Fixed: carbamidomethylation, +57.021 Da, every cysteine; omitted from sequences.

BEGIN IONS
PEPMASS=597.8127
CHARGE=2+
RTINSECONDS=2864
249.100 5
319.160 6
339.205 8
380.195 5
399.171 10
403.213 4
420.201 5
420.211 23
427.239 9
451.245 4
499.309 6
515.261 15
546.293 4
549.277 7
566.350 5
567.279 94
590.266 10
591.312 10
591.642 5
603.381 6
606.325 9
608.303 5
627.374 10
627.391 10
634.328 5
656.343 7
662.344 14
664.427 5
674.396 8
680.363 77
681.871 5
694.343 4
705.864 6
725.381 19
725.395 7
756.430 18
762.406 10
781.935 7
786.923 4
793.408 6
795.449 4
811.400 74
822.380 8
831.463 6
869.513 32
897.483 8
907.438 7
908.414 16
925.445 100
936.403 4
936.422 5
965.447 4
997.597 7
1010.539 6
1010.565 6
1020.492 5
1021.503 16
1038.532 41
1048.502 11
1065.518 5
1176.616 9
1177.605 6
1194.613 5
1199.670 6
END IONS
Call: GVINMIFTDGK
Match confidence: 0.99
PTMs: none | Share of listed intensity explained: 58% | Backbone bonds with an ion: 8 of 10 | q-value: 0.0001 | Organism: Chryseobacterium nematophagum | Neutral mass: 1193.611 Da
Matched peaks: 319.160 y3, 420.211 y4, 567.279 y5, 680.363 y6, 811.400 y7, 925.445 y8, 1038.532 y9, 515.261 b5, 1048.502 b10, 549.277 y5-H2O, 662.344 y6-H2O, 907.438 y8-H2O, 908.414 y8-NH3, 1021.503 y9-NH3, 1194.613 precursor

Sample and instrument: Biological source: Chryseobacterium nematophagum. Sample details: material: culture supernatant (secreted proteins); genotype: wild type; time: overnight culture; extract: TCA precipitation. Enzyme used for proteolysis: trypsin. Spectra were acquired on timsTOF HT.